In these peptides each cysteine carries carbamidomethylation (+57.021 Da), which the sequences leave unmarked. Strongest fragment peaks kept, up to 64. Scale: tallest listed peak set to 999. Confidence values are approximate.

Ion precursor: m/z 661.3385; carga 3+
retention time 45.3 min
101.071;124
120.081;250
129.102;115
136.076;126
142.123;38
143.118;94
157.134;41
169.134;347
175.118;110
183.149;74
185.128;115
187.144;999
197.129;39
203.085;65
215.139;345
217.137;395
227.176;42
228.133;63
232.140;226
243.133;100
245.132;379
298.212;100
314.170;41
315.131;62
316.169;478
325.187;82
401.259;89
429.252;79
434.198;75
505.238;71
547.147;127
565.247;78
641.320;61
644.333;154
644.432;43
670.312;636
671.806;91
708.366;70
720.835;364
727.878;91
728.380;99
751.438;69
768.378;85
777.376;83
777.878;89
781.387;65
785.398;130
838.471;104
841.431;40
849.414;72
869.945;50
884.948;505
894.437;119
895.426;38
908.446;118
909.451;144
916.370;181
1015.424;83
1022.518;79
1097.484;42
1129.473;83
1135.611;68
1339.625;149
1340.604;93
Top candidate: LMALLTPLNVNCHASDGR
Reliability: 0.99
Alternatives: none found
PTMs: only the fixed ones; Calculated mass: 1980.9874 Da; Bond coverage: 12 of 17; Protein match: Poly [ADP-ribose] polymerase tankyrase-1 (TNKS, O95271); Position in protein: 351-368; Measured neutral mass: 1980.994 Da; Stretches of unproven order: L1-M2, P7-L8, N11-H13, S15-D16
Ion assignments: y1 175.118; a2 217.137; y2 232.140; b2 245.132; int. ALL 298.212; b3 316.169; int. PLN 325.187; a4 401.259; b4 429.252; y4 434.198; y5 505.238; y10^2 565.247; y12^2 670.312; y13^2 720.835; y14-H2O^2 768.378; y14^2 777.376; y14^2 isotope 777.878; b17-H2O^2 895.426; y8 916.370; y9 1015.424; y10 1129.473; y12 1339.625

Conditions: Sampled organism(s): Homo sapiens. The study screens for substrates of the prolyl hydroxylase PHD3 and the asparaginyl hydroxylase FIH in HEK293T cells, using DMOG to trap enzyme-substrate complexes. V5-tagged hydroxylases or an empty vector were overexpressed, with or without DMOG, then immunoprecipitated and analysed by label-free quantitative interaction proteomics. Experimental condition: strain: HEK293T; medium: DMEM with 10% fetal calf serum and 2 mM glutamine; method: Q Exactive, HCD, label-free. enzyme=trypsin. Fragmentation: HCD.